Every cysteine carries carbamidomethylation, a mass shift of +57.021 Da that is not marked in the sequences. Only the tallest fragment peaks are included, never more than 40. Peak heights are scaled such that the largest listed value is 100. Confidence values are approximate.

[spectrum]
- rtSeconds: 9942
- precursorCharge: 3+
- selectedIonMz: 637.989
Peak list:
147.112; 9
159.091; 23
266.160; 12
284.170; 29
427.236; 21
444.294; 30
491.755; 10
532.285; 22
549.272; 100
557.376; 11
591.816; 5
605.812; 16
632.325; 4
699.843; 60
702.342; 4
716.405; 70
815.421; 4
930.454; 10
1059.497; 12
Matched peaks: 147.112 y1 +K, 284.170 y2 +H, 702.342 y6, 815.421 y7 +I, 930.454 y8 +D, 1059.497 y9 +E, 532.285 b4, 716.405 b6 +LA, 427.236 b7++ +H, 491.755 b8++ +E, 549.272 b9++ +D, 605.812 b10++ +I, 699.843 b12++ +MG, 266.160 y2-H2O
Best hit: RLFDLAHEDIMGMVHK
Assignment confidence: firm
Molecular formula: C84H134N24O23S2; Calculated monoisotopic mass: 1910.9495 Da; Matched intensity: 84%; Cleavages seen: 9 of 15; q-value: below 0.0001; Protein match: Phenylalanine-4-hydroxylase (phhA, Q88EH3); Residues: 230-245; Precursor neutral mass: 1910.945 Da; Stretches of unproven order: R1-D4, L5-A6, M11-G12, M13-V14

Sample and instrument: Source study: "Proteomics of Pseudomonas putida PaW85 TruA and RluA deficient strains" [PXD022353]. Source organism: Pseudomonas putida KT2440. Recorded for this sample: strain: PaW85 (KT2440 isogenic); material: whole cells; genotype: rluA deletion; medium: M9 glucose + casamino acids; time: mid-log phase. Enzyme: trypsin. Mass spectrometer: LTQ Orbitrap XL.